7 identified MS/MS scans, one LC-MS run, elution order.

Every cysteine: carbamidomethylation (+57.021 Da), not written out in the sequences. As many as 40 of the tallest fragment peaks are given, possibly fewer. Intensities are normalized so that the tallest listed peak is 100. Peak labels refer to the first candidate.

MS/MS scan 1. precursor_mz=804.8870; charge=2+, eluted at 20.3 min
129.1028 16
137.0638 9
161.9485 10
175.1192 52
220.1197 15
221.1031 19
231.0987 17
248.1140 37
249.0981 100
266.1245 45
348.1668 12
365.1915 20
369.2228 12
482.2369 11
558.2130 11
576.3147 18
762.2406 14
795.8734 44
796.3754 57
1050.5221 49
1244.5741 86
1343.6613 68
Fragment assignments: 175.1192 -> y1 | 482.2369 -> y4 | 1244.5741 -> y12 | 266.1245 -> b2 | 365.1915 -> b3 | 248.1140 -> b2-H2O | 249.0981 -> b2-NH3 | 348.1668 -> b3-NH3 | 795.8734 -> prec-H2O++ | 796.3754 -> prec-NH3++
Peptide candidates:
  QHVGSTSTSLESGYR [90%]
Calculated mass: 1607.7540 Da; Backbone bonds with an ion: 4 of 14; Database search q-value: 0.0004; Stretches of unproven order: Q1-H2, G4-E11, S12-Y14

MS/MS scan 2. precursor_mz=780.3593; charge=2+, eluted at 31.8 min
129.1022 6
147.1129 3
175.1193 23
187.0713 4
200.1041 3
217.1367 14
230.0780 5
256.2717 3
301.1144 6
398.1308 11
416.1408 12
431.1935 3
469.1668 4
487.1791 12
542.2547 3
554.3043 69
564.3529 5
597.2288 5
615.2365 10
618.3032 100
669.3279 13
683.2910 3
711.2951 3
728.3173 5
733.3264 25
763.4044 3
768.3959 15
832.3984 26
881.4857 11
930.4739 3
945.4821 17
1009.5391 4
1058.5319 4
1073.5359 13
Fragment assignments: 175.1193 -> y1 | 618.3032 -> y6 | 733.3264 -> y7 | 832.3984 -> y8 | 945.4821 -> y9 | 1073.5359 -> y10 | 187.0713 -> b2 | 416.1408 -> b5 | 487.1791 -> b6 | 615.2365 -> b7 | 728.3173 -> b8 | 554.3043 -> y6-CH4SO | 669.3279 -> y7-CH4SO | 768.3959 -> y8-CH4SO | 881.4857 -> y9-CH4SO | 1009.5391 -> y10-CH4SO | 398.1308 -> b5-H2O | 469.1668 -> b6-H2O | 597.2288 -> b7-H2O | 711.2951 -> b8-NH3 | 200.1041 -> int AQ | 230.0780 -> int DGG | 301.1144 -> int DGGA
Peptide candidates:
  ADDGGAQLVDPGAM(ox)AR [98%]
Calculated mass: 1558.7046 Da; Backbone bonds with an ion: 8 of 15; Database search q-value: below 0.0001; Stretches of unproven order: A1-D2, D3-G5, P11-A15

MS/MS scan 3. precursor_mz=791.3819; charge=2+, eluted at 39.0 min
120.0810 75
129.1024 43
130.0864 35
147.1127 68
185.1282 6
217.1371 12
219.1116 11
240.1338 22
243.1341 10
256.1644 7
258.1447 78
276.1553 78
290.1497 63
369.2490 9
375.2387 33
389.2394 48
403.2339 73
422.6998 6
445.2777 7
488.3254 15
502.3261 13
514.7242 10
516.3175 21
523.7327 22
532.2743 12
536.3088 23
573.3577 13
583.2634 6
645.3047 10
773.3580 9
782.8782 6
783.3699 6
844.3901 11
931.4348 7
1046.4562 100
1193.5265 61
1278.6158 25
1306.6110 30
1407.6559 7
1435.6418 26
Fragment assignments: 147.1127 -> y1 | 276.1553 -> y2 | 389.2394 -> y3 | 536.3088 -> y4 | 645.3047 -> b5 | 773.3580 -> b7 | 844.3901 -> b8 | 422.6998 -> b8++ | 931.4348 -> b9 | 1046.4562 -> b10 | 523.7327 -> b10++ | 1193.5265 -> b11 | 1306.6110 -> b12 | 1435.6418 -> b13 | 129.1024 -> y1-H2O | 130.0864 -> y1-NH3 | 258.1447 -> y2-H2O | 514.7242 -> b10-H2O++ | 217.1371 -> a2 | 1278.6158 -> a12 | 1407.6559 -> a13 | 243.1341 -> int IE | 120.0810 -> immonium F
Peptide candidates:
  MIRDEGAASDFIEK [99%]
Calculated mass: 1580.7505 Da; Backbone bonds with an ion: 8 of 13; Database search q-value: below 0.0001; Stretches of unproven order: M1-E5, G6-A7

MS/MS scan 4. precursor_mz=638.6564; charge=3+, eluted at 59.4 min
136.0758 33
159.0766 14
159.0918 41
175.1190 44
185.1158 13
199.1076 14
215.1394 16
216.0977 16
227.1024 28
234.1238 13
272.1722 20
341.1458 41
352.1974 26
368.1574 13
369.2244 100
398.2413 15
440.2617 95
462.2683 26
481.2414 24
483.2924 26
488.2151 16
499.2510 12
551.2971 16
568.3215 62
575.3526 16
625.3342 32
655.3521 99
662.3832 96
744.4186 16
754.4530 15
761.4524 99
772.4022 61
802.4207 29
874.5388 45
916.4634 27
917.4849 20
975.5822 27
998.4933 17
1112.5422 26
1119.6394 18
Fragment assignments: 175.1190 -> y1 | 272.1722 -> y2 | 369.2244 -> y3 | 185.1158 -> y3++ | 440.2617 -> y4 | 568.3215 -> y5 | 655.3521 -> y6 | 802.4207 -> y7 | 916.4634 -> y8 | 462.2683 -> b4 | 625.3342 -> b5 | 772.4022 -> b6 | 998.4933 -> b8 | 1112.5422 -> b9 | 352.1974 -> y3-NH3 | 551.2971 -> y5-NH3 | 199.1076 -> int PE-CO | 216.0977 -> int SQ | 227.1024 -> int PE | 341.1458 -> int PEN | 368.1574 -> int GYF | 481.2414 -> int IGYF | 488.2151 -> int FPEN | 136.0758 -> immonium Y
Peptide candidates:
  KYIGYFPENFSQAPPR [99%]
Calculated mass: 1912.9472 Da; Backbone bonds with an ion: 11 of 15; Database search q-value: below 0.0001; Stretches of unproven order: K1-G4, P7-E8

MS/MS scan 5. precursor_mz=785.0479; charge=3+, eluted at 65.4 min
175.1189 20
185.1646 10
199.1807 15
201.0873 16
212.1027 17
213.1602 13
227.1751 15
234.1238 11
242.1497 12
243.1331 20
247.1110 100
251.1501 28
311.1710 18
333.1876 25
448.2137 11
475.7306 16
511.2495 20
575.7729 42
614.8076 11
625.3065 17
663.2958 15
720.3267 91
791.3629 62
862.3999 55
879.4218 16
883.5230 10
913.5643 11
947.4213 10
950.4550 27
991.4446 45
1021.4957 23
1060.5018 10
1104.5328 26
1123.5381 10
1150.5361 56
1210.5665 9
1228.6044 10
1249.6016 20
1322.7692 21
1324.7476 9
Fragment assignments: 175.1189 -> y1 | 333.1876 -> y3 | 448.2137 -> y4 | 720.3267 -> y7 | 791.3629 -> y8 | 862.3999 -> y9 | 991.4446 -> y10 | 1104.5328 -> y11 | 251.1501 -> b2 | 879.4218 -> b8 | 950.4550 -> b9 | 475.7306 -> b9++ | 1021.4957 -> b10 | 511.2495 -> b10++ | 1150.5361 -> b11 | 575.7729 -> b11++ | 1249.6016 -> b12 | 625.3065 -> b12++ | 185.1646 -> int VL-CO | 201.0873 -> int EA | 213.1602 -> int VL | 243.1331 -> int LE
Peptide candidates:
  LHPISSDEAAEVLEAAGNTDASR [99%]
Calculated mass: 2352.1193 Da; Backbone bonds with an ion: 13 of 22; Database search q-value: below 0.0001; Stretches of unproven order: L1-H2, P3-E8, G17-T19, A21-S22

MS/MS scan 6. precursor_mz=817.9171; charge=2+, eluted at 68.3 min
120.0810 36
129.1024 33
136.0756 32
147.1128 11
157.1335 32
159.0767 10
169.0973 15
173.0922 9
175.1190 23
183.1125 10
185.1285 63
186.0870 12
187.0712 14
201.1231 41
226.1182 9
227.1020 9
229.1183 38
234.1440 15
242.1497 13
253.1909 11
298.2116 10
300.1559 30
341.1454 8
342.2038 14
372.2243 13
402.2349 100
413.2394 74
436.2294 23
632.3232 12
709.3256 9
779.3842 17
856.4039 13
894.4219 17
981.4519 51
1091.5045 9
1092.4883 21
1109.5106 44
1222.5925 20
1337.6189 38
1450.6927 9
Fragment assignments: 147.1128 -> y1 | 234.1440 -> y2 | 402.2349 -> y4 | 632.3232 -> y6 | 779.3842 -> y7 | 894.4219 -> y8 | 981.4519 -> y9 | 1109.5106 -> y10 | 1222.5925 -> y11 | 1337.6189 -> y12 | 1450.6927 -> y13 | 185.1285 -> b2 | 298.2116 -> b3 | 413.2394 -> b4 | 129.1024 -> y1-H2O | 1091.5045 -> y10-H2O | 1092.4883 -> y10-NH3 | 157.1335 -> a2 | 159.0767 -> int AS | 169.0973 -> int PA | 201.1231 -> int ID-CO | 227.1020 -> int EP | 229.1183 -> int ID | 242.1497 -> int IQ | 300.1559 -> int AID | 342.2038 -> int IDI | 120.0810 -> immonium F
Peptide candidates:
  LAIDIQSDFTEPASK [99%]
Calculated mass: 1633.8199 Da; Backbone bonds with an ion: 11 of 14; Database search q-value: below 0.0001; Stretches of unproven order: L1-A2, T10-E11, P12-A13

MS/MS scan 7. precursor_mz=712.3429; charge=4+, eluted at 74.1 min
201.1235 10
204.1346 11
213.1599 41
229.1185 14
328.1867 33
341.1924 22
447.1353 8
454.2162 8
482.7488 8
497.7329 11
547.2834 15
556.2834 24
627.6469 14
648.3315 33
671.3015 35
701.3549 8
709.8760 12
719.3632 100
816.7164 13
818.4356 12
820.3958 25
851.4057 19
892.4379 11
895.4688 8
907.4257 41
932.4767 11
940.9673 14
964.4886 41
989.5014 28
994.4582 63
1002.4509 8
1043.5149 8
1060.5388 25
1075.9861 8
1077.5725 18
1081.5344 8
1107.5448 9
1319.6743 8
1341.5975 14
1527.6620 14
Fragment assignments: 204.1346 -> y2 | 341.1924 -> y3 | 556.2834 -> y5 | 820.3958 -> y7 | 907.4257 -> y8 | 454.2162 -> y8++ | 994.4582 -> y9 | 497.7329 -> y9++ | 1107.5448 -> y10 | 1002.4509 -> y18++ | 1075.9861 -> y19++ | 816.7164 -> y22+++ | 213.1599 -> b2 | 328.1867 -> b3 | 201.1235 -> int TV | 229.1185 -> int LD | 447.1353 -> int SEDD
Peptide candidates:
  VLDAPTVFHLAESEDDLSSTYSQHGK [90%]
Calculated mass: 2845.3406 Da; Backbone bonds with an ion: 12 of 25; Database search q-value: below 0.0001; Stretches of unproven order: V1-L2, P5-V7, H9-D16, T20-Y21, S22-Q23, G25-K26
Apparently also in the isolation window: KNFQGFELIAGNVATAEATR, charge 3, m/z 713.04; its peaks: 547.2834 -> y5 | 648.3315 -> y6 | 719.3632 -> y7 | 818.4356 -> y8 | 851.4057 -> b7 | 932.4767 -> y9 | 964.4886 -> b8 | 989.5014 -> y10 | 1060.5388 -> y11 | 1077.5725 -> b9 | 1319.6743 -> b12

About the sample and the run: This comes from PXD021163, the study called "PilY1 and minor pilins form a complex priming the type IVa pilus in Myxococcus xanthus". Organism: Myxococcus xanthus DK 1622. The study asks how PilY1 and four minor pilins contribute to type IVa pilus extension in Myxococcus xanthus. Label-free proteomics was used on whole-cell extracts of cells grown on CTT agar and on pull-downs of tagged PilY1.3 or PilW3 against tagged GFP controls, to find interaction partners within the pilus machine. Sample details: strain: DK1622 derivative. Digest: trypsin. The measurements were made on Q Exactive.